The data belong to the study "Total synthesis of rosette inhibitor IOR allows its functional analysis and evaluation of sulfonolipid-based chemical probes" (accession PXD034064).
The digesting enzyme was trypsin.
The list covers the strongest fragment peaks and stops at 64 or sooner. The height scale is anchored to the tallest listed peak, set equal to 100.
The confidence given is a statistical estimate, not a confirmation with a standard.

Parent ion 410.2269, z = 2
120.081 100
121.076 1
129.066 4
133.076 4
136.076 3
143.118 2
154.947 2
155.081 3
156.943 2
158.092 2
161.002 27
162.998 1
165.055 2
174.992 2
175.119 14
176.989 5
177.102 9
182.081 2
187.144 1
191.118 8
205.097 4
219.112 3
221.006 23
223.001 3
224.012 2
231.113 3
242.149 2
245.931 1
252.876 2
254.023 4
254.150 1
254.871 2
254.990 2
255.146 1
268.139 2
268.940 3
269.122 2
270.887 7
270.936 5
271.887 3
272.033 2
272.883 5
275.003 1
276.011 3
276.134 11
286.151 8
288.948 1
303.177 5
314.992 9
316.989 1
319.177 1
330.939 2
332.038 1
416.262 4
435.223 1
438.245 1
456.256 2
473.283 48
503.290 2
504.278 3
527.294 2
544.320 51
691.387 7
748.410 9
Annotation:
- 120.081: Imm-F
- 129.066: b2
- 158.092: y1-NH3
- 175.119: y1
- 177.102: internal-GF-CO
- 191.118: internal-FA-CO
- 205.097: internal-GF
- 219.112: internal-FA
- 242.149: internal-IQ
- 276.134: b3
- 286.151: y2-NH3
- 303.177: y2
- 416.262: y3
- 456.256: y4-NH3
- 473.283: y4
- 527.294: y5-NH3
- 544.320: y5
- 691.387: y6
- 748.410: y7
Candidates, best first:
1) AGFAGIQR (confident)
Chemical formula: C36H58N12O10 | Intensity explained: 65% | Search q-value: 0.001 | Protein's organism: Echinicola pacifica | Order not fixed by the main ion series: none